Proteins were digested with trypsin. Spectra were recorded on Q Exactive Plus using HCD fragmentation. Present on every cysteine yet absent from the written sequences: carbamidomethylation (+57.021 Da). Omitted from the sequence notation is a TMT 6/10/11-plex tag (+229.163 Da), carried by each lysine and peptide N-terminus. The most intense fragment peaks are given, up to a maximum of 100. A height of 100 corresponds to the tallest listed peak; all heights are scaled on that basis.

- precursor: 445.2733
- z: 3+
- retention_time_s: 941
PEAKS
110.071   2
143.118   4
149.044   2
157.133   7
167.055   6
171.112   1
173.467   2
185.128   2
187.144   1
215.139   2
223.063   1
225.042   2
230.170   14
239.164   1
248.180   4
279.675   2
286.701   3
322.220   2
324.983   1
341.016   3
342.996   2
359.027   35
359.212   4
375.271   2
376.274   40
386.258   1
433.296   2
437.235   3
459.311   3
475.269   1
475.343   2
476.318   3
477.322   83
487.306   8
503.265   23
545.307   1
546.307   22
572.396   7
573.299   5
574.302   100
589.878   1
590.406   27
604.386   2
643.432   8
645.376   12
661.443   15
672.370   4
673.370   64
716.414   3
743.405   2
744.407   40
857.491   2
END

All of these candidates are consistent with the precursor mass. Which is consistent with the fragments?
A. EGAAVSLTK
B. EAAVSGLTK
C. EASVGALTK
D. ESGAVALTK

D, ESGAVALTK. Matched fragment ions of the b and y series: 7 for A, 7 for B, 9 for C and 11 for D.

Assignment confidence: 99%
Marked peaks: {"b4": 574.302, "y2": 477.322, "b5": 673.370, "y1": 376.274, "b6": 744.407, "y3": 590.406, "b3": 503.265, "a4": 546.307, "y4": 661.443, "cleaved tag": 230.170, "a5": 645.376, "y4-H2O": 643.432, "y3-H2O": 572.396, "int. AL-CO": 157.133, "b1": 359.212, "int. AV-CO": 143.118, "a6": 716.414, "y3-H2O(2+)": 286.701, "y2-H2O": 459.311, "y4-H2O(2+)": 322.220, "int. AL": 185.128, "b7": 857.491, "int. LT": 215.139, "int. LT-CO": 187.144, "int. AV": 171.112, "y2(2+)": 239.164, "a3": 475.269}